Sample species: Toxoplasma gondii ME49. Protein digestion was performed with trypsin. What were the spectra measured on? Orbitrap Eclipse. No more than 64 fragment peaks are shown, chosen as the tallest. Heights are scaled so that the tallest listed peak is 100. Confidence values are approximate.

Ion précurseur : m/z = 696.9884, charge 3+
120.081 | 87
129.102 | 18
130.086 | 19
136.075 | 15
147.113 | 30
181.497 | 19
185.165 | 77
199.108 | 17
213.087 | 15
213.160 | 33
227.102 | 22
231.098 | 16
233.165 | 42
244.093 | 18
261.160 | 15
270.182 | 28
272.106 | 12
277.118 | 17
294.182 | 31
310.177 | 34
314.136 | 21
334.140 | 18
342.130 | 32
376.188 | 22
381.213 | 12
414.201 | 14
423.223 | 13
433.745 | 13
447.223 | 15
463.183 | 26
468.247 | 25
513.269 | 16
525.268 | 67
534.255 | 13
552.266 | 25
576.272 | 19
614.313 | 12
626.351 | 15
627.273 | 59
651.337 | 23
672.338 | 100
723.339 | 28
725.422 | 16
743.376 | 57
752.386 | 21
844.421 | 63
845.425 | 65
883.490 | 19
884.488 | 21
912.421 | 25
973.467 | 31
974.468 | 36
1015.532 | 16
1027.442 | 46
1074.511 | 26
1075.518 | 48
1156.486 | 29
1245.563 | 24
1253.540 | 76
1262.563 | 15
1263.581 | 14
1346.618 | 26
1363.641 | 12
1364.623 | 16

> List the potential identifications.
FIDAFELPEDC[Carbamidomethyl]TVEEFK [0.99]

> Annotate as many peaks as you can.
ion	m/z
immonium F	120.081
y1-H2O	129.102
y1-NH3	130.086
y1	147.113
a2	233.165
b2	261.160
y2	294.182
int. DAF	334.140
int. PED	342.130
b3	376.188
y3	423.223
b4	447.223
int. DAFE	463.183
y4-H2O	534.255
y4	552.266
y10++	627.273
y5	651.337
b6	723.339
y6	752.386
y7	912.421
y8	1027.442
y9	1156.486
y10	1253.540

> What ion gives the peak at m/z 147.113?
The signal at m/z 147.113 is annotated y1: the last residue (K), charge 1+.